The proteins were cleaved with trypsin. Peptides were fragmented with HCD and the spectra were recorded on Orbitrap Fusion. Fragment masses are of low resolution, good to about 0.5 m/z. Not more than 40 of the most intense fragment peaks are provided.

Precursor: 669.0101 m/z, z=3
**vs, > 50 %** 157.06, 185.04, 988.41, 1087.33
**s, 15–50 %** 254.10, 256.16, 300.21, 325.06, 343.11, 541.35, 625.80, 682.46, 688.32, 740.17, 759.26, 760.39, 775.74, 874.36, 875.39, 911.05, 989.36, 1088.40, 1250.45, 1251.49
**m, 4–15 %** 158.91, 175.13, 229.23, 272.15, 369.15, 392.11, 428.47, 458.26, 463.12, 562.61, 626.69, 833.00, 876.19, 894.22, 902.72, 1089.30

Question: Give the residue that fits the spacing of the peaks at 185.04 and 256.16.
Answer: A gap of 71.12 fits alanine (A), residue mass 71.04.

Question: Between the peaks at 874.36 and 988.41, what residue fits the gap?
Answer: Subtraction gives 114.05, which matches the residue mass of asparagine (N) (114.04).

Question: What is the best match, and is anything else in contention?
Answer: ALASLADLYVNDAFGTAHR
Confidence: 99%

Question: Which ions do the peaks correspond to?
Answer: 175.13 (y1), 541.35 (y5), 688.32 (y6), 759.26 (y7), 874.36 (y8), 988.41 (y9), 1087.33 (y10), 1250.45 (y11), 625.80 (y11++), 682.46 (y12++), 740.17 (y13++), 775.74 (y14++), 875.39 (y16++), 911.05 (y17++), 185.04 (b2), 256.16 (b3), 343.11 (b4), 325.06 (b4-H2O), 157.06 (a2 or y1-H2O), 760.39 (y7 iso1), 989.36 (y9 iso1), 1088.40 (y10 iso1), 1251.49 (y11 iso1)

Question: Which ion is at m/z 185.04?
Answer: It is b2 at m/z 185.04: the first 2 residues (AL), charge 1+.

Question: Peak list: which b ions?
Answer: b2, b3 and b4.